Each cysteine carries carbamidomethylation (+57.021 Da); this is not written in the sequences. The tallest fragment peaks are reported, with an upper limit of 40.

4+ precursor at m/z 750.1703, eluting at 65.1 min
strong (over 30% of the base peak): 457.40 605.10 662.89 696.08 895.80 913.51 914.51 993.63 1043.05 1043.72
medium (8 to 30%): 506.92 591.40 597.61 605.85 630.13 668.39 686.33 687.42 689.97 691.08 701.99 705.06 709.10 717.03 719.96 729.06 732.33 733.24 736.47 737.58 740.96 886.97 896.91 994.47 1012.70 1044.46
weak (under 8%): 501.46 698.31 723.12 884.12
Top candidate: IVHADREFDKLAPPSIPVVPEWSPVAK
Confidence in the match: probable
Competing matches: -
PTMs: none
Formula: C140H217N35O38
Theoretical neutral mass: 2996.6124 Da
Precursor error: +13.2 ppm
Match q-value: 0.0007
Stretches of unproven order: I1-A12, S15-I16, P17-V18, P20-E21, S23-K27
Labelled peaks: 895.80 b_16^2+, 696.08 b_19^3+ or y_13-18^2+, 913.51 y_8, 457.40 y_8^2+, 605.10 y_11^2+, 914.51 y_8 isotope, 662.89 b_11^2+ or b_18^3+, 1043.05 b_19^2+, 993.63 b_18^2+, 687.42 y_6, 705.06 y_13^2+, 506.92 y_9^2+, 1012.70 y_9, 698.31 b_12^2+, 501.46 y_5

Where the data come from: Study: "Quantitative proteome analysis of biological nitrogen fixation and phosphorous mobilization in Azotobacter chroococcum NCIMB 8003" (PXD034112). Recorded for this sample: organism: Azotobacter chroococcum; strain: NCIMB 8003; material: cells. Proteolysis was carried out with trypsin. Precursors were fragmented using CID; instrument: Orbitrap Fusion. Low-resolution MS/MS; allow 0.5 m/z on fragment masses.